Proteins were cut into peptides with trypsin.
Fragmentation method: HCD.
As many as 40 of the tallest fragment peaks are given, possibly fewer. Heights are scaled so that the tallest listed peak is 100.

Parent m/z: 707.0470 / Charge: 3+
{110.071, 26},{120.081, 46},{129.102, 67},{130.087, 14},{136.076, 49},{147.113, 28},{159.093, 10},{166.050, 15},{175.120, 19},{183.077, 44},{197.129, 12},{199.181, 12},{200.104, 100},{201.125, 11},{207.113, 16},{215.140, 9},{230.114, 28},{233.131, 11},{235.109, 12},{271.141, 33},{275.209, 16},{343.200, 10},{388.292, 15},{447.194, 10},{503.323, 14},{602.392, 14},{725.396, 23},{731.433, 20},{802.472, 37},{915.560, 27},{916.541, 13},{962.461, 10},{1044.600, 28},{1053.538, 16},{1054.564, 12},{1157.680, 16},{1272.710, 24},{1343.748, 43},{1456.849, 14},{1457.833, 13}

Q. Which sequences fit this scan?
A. AQAYTQLADLELAEVDIKK [0.99]

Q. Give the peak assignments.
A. 200.104 -> b2+ | 129.102 -> y1-H2O+ | 136.076 -> imm Y | 183.077 -> b2-NH3+ | 1343.748 -> y12+ | 802.472 -> y7+ | 271.141 -> b3+ | 230.114 -> internal-TQ | 1044.600 -> y9+ | 147.113 -> y1+ | 915.560 -> y8+ | 1272.710 -> y11+ | 731.433 -> y6+ | 1157.680 -> y10+ | 275.209 -> y2+ | 207.113 -> internal-AY-CO | 388.292 -> y3+ | 503.323 -> y4+ | 1456.849 -> y13+ | 130.087 -> y1-NH3+ | 602.392 -> y5+ | 235.109 -> internal-AY | 343.200 -> internal-TQL | 962.461 -> b9+